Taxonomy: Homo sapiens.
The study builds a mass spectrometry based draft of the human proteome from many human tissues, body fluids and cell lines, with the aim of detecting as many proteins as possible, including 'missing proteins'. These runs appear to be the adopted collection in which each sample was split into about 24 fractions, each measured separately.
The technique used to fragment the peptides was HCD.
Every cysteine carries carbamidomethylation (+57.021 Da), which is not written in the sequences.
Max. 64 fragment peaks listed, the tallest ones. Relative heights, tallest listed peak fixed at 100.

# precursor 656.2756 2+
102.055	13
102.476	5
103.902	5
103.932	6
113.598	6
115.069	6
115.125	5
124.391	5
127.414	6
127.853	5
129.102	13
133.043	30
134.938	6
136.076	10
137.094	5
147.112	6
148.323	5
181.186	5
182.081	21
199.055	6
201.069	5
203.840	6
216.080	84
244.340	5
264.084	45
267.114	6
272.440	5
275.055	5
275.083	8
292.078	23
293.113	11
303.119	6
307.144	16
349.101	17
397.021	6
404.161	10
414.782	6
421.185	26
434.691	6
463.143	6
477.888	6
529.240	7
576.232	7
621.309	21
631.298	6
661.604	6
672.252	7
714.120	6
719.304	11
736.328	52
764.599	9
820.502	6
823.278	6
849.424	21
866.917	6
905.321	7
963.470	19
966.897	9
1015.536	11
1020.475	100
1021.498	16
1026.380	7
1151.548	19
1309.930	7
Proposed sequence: CMGNIDSINCK, probability 99%
Modified residues: only the fixed ones | Elemental formula: C50H86N16O19S3 | Theoretical neutral mass: 1310.5417 Da | Precursor error: -3.9 ppm | Protein: Serpin B5 (SERPINB5, P36952) | Location: 205-215 | Protein's organism: Homo sapiens | Order taken from the database: C1-M2, S7-I8
Fragment annotation: 147.112: y1, 307.144: y2, 421.185: y3, 621.309: y5, 736.328: y6, 849.424: y7, 963.470: y8, 1020.475: y9, 292.078: b2, 349.101: b3, 463.143: b4, 576.232: b5, 129.102: y1-H2O, 404.161: y3-NH3, 719.304: y6-NH3, 133.043: a1, 264.084: a2, 275.083: NC internal